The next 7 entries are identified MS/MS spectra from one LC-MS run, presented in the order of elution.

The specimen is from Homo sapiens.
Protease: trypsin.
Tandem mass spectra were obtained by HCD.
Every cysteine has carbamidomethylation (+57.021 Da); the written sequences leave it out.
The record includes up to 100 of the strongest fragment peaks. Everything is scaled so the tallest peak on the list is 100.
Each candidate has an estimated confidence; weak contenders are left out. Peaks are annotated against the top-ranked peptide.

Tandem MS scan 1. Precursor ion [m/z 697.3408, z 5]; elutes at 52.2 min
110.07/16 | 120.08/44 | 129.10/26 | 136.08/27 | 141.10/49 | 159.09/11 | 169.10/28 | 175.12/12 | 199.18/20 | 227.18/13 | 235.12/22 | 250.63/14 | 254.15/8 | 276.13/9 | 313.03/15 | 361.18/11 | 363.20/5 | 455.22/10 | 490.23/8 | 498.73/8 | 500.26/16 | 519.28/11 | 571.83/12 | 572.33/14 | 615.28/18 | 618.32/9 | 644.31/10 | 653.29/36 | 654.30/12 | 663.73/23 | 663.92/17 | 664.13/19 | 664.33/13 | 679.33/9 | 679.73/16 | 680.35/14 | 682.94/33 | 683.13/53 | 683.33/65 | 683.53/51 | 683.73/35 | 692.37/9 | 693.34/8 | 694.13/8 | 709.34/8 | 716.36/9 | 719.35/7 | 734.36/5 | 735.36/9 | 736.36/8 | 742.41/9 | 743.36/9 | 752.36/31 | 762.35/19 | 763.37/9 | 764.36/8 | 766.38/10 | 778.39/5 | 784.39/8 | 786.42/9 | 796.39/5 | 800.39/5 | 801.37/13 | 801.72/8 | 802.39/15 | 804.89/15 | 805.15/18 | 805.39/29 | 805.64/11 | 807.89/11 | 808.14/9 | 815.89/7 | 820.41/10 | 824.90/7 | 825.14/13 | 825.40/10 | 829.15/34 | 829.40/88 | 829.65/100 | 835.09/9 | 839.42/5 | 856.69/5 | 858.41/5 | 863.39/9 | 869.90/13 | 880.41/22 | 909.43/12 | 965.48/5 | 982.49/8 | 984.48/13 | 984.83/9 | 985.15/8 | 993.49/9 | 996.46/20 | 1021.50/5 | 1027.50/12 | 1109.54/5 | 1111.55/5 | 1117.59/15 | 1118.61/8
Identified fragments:
175.12: y1 +R
363.20: y3 +ST
500.26: y4 +H
250.63: y4++
615.28: y5 +D
762.35: y6 +F
909.43: y7 +F
455.22: y7++
996.46: y8 +S
498.73: y8++
1109.54: y9 +L
693.34: y11++ +EF
801.37: y13++ +SE
869.90: y14++ +H
682.94: y28^5
169.10: b2 +AP
984.48: b17++
829.40: b21+++
858.41: b22+++ +S
490.23: y8-NH3++
141.10: a2
110.07: Imm-H
120.08: Imm-F
683.13: y28^5 isotope
683.33: y28^5 2nd isotope
683.53: y28^5 3rd isotope
Interpretation: APPHELTEEEKQQILHSEEFLSFFDHSTR selected as M+1 [probable, 85%]
Modified residues: none
From protein: Cytoplasmic dynein 1 intermediate chain 2 (DYNC1I2, Q13409)
Protein positions: 203-231
Residues whose order the peaks leave open: P3-L15, E19-F20, S27-T28

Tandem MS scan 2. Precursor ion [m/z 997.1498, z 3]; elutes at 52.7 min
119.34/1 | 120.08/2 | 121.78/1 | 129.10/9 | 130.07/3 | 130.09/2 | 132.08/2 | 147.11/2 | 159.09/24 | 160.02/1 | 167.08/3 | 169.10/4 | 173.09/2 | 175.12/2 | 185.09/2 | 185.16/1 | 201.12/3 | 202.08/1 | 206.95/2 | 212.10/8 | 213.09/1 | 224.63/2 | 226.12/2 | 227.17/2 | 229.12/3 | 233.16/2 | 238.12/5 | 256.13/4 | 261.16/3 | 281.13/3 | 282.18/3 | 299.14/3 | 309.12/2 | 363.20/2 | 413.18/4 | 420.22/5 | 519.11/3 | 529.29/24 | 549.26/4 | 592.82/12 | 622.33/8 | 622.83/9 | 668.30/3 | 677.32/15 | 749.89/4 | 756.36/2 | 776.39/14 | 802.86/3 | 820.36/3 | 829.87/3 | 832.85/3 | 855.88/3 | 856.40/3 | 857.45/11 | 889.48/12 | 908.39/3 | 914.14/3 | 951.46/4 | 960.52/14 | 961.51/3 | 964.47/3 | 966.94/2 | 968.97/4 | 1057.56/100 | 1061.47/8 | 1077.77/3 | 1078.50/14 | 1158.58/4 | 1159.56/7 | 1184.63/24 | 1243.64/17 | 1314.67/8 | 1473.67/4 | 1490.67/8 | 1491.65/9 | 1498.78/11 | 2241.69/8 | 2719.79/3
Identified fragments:
175.12: y1 +R
363.20: y3 +TS
420.22: y4 +G
549.26: y5 +E
677.32: y6 +Q
776.39: y7 +V
889.48: y8 +L
960.52: y9 +A
1057.56: y10 +P
529.29: y10++
1243.64: y11 +W
622.33: y11++
1314.67: y12 +A
1498.78: y14 +PS
749.89: y14++
964.47: b10
1078.50: b11 +N
1490.67: b15
1061.47: b11-NH3
1473.67: b15-NH3
167.08: internal-PS-H2O
169.10: internal-PA
185.09: internal-PS
202.08: internal-SN
212.10: internal-NP
238.12: internal-PSA-H2O
256.13: internal-PSA
281.13: internal-PNS-H2O
282.18: internal-PAL
299.14: internal-PNS
413.18: internal-NPNS
120.08: Imm-F
159.09: Imm-W
622.83: y11++ isotope
Interpretation: IGPGSGFSNFNPNSNPSAWPALVQEGTSR selected as M+1 [probable, 85%]
Modified residues: none
From protein: Trinucleotide repeat-containing gene 6B protein (TNRC6B, Q9UPQ9)
Protein positions: 293-321
Residues whose order the peaks leave open: I1-F10, P12-N15, P16-S17, T27-S28

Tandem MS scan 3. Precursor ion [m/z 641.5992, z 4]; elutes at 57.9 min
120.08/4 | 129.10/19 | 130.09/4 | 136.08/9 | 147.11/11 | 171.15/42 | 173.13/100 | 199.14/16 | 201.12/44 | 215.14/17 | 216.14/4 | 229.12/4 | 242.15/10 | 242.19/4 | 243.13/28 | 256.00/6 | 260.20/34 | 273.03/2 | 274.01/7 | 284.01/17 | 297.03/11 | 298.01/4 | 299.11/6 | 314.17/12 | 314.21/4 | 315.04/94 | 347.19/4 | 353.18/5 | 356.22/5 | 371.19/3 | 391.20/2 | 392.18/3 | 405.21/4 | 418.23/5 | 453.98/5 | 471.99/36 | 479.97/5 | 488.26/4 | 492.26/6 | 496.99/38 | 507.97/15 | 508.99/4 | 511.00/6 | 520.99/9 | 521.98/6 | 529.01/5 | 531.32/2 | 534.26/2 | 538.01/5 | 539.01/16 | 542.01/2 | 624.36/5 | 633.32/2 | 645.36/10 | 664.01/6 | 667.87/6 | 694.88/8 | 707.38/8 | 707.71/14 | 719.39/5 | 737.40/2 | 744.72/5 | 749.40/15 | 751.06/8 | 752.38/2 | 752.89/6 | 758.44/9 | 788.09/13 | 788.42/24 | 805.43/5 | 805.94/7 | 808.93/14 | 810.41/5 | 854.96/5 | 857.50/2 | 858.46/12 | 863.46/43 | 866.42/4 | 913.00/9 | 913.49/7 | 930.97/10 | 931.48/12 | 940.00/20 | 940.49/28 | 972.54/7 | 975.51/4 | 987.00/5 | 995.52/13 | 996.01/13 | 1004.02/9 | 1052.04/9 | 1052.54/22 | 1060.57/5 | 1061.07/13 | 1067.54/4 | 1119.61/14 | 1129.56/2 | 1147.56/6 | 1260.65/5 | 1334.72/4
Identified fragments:
147.11: y1 +K
260.20: y2 +L
975.51: y8
488.26: y8++
1147.56: y10 +GD
1260.65: y11 +L
694.88: y12++ +K
752.38: y13++ +D
808.93: y14++ +L
858.46: y15++ +V
940.00: y16++ +Y
1004.02: y17++ +Q
1060.57: y18++ +L
707.38: y18+++
788.09: y20+++ +LE
201.12: b2 +TV
314.21: b3 +L
129.10: y1-H2O
130.09: y1-NH3
242.19: y2-H2O
1129.56: y10-H2O
931.48: y16-NH3++
995.52: y17-NH3++
173.13: a2
353.18: internal-ELQ-H2O
356.22: internal-LEL
371.19: internal-ELQ
391.20: internal-QYV
405.21: internal-LQY
534.26: internal-ELQY
136.08: Imm-Y
707.71: y18+++ isotope
752.89: y13++ isotope
788.42: y20+++ isotope
940.49: y16++ isotope
1061.07: y18++ isotope
Interpretation: TVLELQYVLDKLGDDEVRTDLK selected as M+1 [probable, 90%]
Modified residues: none
From protein: Caprin-1 (CAPRIN1, Q14444)
Protein positions: 148-169
Residues whose order the peaks leave open: T1-V2, G13-D14, D15-D20

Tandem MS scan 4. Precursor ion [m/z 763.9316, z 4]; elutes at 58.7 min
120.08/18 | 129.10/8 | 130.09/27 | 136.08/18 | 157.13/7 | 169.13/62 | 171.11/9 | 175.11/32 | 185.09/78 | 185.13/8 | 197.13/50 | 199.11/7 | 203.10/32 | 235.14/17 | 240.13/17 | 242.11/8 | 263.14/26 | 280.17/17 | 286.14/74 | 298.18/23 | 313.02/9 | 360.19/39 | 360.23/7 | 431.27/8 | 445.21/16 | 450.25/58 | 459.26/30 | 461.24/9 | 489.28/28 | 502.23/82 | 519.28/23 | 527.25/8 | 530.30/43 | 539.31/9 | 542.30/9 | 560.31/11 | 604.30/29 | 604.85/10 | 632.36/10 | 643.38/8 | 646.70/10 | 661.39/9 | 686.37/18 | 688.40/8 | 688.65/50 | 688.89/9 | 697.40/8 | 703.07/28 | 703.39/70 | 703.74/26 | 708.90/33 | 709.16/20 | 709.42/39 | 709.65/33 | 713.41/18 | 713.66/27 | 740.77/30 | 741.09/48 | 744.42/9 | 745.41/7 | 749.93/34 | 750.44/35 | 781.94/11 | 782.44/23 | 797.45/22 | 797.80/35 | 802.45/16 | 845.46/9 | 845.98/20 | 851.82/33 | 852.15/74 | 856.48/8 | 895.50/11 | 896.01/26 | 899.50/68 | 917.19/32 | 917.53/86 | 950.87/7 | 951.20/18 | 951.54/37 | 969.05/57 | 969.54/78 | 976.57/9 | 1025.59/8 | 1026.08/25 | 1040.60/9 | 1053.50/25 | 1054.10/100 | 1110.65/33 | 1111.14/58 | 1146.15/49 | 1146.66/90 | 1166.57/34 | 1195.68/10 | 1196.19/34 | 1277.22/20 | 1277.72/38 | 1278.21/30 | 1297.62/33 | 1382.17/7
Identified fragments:
360.23: y3 +KGR
489.28: y4 +E
604.30: y5 +D
802.45: y7 +VV
899.50: y8 +P
450.25: y8++
713.41: y13++
781.94: y14++ +H
845.98: y15++ +Q
895.50: y16++ +V
969.05: y17++ +F
1025.59: y18++ +I
1054.10: y19++ +G
703.07: y19+++
1110.65: y20++ +L
740.77: y20+++
1146.15: y21++ +A
1195.68: y22++ +V
797.45: y22+++
1277.22: y23++ +Y
851.82: y23+++
917.19: y25+++ +PV
950.87: y26+++ +T
203.10: b2 +TT
185.09: b2-H2O
286.14: b3-H2O
175.11: a2
280.17: internal-TPV-H2O
298.18: internal-TPV
360.19: internal-PVY
431.27: internal-LGIF
459.26: internal-PVYV
461.24: internal-TPVY
530.30: internal-PVYVA
643.38: internal-PVYVAL
120.08: Imm-F
136.08: Imm-Y
852.15: y23+++ isotope
917.53: y25+++ isotope
951.20: y26+++ isotope
951.54: y26+++ 2nd isotope
969.54: y17++ isotope
1146.66: y21++ isotope
1277.72: y23++ isotope
Interpretation: TTTPVYVALGIFVQHRVSALPVVDEKGR [confident, 99%]
Modified residues: none
From protein: 5'-AMP-activated protein kinase subunit gamma-1 (PRKAG1, P54619)
Protein positions: 209-236
Residues whose order the peaks leave open: P4-V5, R16-L20, K26-R28

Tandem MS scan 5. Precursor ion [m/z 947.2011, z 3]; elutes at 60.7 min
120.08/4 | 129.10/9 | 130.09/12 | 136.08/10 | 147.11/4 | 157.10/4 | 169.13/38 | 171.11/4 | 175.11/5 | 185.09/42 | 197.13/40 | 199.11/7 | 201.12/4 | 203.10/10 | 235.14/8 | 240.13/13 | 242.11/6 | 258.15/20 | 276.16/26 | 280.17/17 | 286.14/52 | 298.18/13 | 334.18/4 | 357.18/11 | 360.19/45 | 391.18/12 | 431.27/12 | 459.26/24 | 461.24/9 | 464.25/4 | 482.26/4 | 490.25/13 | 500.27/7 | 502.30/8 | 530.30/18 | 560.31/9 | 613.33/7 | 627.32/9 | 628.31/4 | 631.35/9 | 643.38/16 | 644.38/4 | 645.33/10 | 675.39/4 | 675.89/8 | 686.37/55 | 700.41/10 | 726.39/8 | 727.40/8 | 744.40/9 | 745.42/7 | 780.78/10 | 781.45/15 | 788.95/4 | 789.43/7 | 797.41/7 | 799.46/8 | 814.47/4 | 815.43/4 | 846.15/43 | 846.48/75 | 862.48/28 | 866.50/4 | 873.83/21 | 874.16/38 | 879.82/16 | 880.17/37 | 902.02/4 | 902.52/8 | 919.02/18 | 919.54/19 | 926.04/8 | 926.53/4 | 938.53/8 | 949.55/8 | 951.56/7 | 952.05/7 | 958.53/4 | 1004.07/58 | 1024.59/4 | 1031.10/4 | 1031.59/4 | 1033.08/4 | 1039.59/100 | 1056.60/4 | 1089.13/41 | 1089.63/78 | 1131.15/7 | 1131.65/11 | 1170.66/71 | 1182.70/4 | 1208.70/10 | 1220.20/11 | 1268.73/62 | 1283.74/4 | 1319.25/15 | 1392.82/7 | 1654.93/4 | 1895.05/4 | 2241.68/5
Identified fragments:
147.11: y1 +K
276.16: y2 +E
391.18: y3 +D
490.25: y4 +V
686.37: y6 +PV
799.46: y7 +L
1056.60: y10 +VSA
675.39: y12++ +HR
788.95: y14++ +VQ
862.48: y15++ +F
919.02: y16++ +I
1004.07: y18++ +LG
1039.59: y19++ +A
1089.13: y20++ +V
1170.66: y21++ +Y
1220.20: y22++ +V
1268.73: y23++ +P
846.15: y23+++
1319.25: y24++ +T
203.10: b2 +TT
500.27: b5 +TPV
129.10: y1-H2O
130.09: y1-NH3
258.15: y2-H2O
781.45: y7-H2O
938.53: y17-H2O++
185.09: b2-H2O
286.14: b3-H2O
482.26: b5-H2O
645.33: b6-H2O
744.40: b7-H2O
815.43: b8-H2O
175.11: a2
169.13: internal-PV-CO
171.11: internal-VA
197.13: internal-PV
199.11: internal-TP
280.17: internal-TPV-H2O
298.18: internal-TPV
334.18: internal-YVA
360.19: internal-PVY
431.27: internal-LGIF
459.26: internal-PVYV
461.24: internal-TPVY
530.30: internal-PVYVA
643.38: internal-PVYVAL
120.08: Imm-F
136.08: Imm-Y
846.48: y23+++ isotope
1089.63: y20++ isotope
Interpretation: TTTPVYVALGIFVQHRVSALPVVDEK [confident, 99%]
Modified residues: none
From protein: 5'-AMP-activated protein kinase subunit gamma-1 (PRKAG1, P54619)
Protein positions: 209-234
Residues whose order the peaks leave open: L9-G10, V13-Q14, H15-R16, V17-A19, P21-V22

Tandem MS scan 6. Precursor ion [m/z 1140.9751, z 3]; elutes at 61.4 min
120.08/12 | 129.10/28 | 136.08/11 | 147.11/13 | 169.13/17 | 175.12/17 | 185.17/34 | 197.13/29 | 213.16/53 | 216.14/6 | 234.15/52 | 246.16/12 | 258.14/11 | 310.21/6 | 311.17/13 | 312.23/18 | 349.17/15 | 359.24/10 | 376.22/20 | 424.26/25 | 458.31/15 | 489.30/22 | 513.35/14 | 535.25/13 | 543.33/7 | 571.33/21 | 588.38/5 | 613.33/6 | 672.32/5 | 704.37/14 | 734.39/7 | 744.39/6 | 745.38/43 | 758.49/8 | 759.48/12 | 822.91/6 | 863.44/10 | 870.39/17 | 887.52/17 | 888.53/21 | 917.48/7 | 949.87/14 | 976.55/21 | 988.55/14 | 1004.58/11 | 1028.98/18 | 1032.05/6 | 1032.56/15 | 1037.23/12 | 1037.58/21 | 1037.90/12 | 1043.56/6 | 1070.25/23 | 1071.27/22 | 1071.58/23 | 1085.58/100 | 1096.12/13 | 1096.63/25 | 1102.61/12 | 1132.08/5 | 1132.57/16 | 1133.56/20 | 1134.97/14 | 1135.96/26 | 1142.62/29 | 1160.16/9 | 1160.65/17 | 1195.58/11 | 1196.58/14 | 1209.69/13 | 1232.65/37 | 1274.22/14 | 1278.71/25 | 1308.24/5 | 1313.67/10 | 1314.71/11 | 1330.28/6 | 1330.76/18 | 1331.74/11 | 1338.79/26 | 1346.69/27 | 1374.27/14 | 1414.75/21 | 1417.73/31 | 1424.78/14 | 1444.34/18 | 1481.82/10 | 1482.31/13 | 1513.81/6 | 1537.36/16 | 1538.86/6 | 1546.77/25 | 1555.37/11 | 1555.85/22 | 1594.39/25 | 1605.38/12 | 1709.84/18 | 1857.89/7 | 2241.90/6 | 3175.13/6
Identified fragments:
147.11: y1 +K
234.15: y2 +S
349.17: y3 +D
535.25: y4 +W
745.38: y6 +PL
1043.56: y9 +RAA
1142.62: y10 +V
1313.67: y12 +NG
1414.75: y13 +T
1513.81: y14 +V
1032.05: y19++
1096.12: y20++ +K
1160.16: y21++ +K
1209.69: y22++ +V
1330.28: y24++ +LQ
1481.82: y27++ +DTS
1555.37: y28++ +F
1037.23: y28+++
213.16: b2 +LV
312.23: b3 +V
1102.61: b10
1338.79: b25++
1594.39: b29++
129.10: y1-H2O
216.14: y2-H2O
744.39: b7-H2O
1085.58: b10-NH3
185.17: a2
1134.97: prec-H2O+++
120.08: Imm-F
1096.63: y20++ isotope
1160.65: y21++ isotope
Interpretation: LVVFDTSLQVKKAFFALVTNGVRAAPLWDSK [confident, 99%]
Modified residues: none
From protein: 5'-AMP-activated protein kinase subunit gamma-1 (PRKAG1, P54619)
Protein positions: 48-78
Residues whose order the peaks leave open: L1-V2, D5-S7, L8-Q9, A13-L17, N20-G21, R23-A25, P26-L27

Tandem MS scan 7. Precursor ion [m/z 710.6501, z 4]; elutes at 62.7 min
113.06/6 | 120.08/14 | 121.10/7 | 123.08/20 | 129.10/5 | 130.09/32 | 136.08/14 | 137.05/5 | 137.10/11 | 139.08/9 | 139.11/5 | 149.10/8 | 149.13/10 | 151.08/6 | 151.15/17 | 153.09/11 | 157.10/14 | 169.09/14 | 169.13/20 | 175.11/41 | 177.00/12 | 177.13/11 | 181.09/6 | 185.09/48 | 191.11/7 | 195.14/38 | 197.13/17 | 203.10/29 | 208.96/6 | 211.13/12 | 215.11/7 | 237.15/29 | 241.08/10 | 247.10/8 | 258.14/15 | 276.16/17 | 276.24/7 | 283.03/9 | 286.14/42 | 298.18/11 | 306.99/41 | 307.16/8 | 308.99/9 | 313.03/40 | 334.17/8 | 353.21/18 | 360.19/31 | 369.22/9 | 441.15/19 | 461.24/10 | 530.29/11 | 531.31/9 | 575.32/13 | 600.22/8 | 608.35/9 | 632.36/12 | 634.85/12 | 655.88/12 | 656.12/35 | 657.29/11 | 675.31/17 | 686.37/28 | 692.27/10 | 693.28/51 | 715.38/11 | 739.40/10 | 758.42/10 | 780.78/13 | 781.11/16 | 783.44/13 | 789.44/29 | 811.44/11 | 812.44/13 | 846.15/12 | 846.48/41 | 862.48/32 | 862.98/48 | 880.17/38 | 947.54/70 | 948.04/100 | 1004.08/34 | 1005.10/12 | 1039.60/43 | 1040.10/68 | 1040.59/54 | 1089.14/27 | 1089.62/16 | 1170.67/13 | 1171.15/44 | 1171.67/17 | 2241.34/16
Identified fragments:
276.16: y2 +EK
686.37: y6
739.40: y13++
862.48: y15++ +FV
575.32: y15+++
947.54: y17++ +GI
1004.08: y18++ +L
1039.60: y19++ +A
1089.14: y20++ +V
1170.67: y21++ +Y
780.78: y21+++
846.15: y23+++ +PV
203.10: b2 +TT
129.10: y1-H2O
130.09: y1-NH3
258.14: y2-H2O
185.09: b2-H2O
286.14: b3-H2O
175.11: a2
298.18: internal-TPV
360.19: internal-PVY
369.22: internal-SALP
461.24: internal-TPVY
120.08: Imm-F
136.08: Imm-Y
862.98: y15++ isotope
948.04: y17++ isotope
1040.10: y19++ isotope
Interpretation: TTTPVYVALGIFVQHRVSALPVVDEK [probable, 90%]
Modified residues: none
From protein: 5'-AMP-activated protein kinase subunit gamma-1 (PRKAG1, P54619)
Protein positions: 209-234
Residues whose order the peaks leave open: P4-V5, G10-I11, F12-V13, Q14-L20, P21-D24, E25-K26